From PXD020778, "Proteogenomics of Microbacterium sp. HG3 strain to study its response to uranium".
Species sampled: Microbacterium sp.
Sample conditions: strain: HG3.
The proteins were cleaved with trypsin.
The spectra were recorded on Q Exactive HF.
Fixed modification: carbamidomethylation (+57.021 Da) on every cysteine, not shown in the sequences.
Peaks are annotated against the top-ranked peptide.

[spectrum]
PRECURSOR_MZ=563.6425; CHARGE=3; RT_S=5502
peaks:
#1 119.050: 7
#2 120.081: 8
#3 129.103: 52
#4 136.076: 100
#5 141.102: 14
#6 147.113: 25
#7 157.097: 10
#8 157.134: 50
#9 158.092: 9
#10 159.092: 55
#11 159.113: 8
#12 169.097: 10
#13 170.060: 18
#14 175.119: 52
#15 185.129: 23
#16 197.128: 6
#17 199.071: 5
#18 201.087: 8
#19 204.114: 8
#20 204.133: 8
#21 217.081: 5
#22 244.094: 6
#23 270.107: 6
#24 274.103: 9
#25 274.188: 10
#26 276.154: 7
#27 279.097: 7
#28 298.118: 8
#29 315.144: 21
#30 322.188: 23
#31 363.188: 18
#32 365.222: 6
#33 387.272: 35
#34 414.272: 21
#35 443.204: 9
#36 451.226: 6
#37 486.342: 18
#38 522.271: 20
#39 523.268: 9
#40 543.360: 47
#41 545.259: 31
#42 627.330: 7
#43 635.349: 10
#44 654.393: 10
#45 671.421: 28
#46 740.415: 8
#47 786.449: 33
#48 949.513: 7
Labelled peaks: 175.119 (y1 +R), 274.188 (y2 +V), 387.272 (y3 +L), 486.342 (y4 +V), 543.360 (y5 +G), 671.421 (y6 +Q), 786.449 (y7 +D), 949.513 (y8 +Y), 185.129 (b2 +AI), 627.330 (b5 +WQQ), 740.415 (b6 +L), 158.092 (y1-NH3), 654.393 (y6-NH3), 157.134 (a2), 129.103 (internal GV-CO), 157.097 (internal GV), 244.094 (internal DQ), 279.097 (internal YD), 315.144 (internal WQ), 443.204 (internal WQQ), 136.076 (imm Y), 159.092 (imm W)
Ranking:
1. AIWQQLYDQGVLVR	0.99
Modified residues: none | Molecular formula: C78H121N21O21 | Precursor error: +0.6 ppm | Explained intensity: 66% | Backbone bonds with an ion: 10 of 13 | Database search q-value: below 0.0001 | Measured neutral mass: 1687.906 Da | Residues whose order the peaks leave open: A1-I2, W3-Q5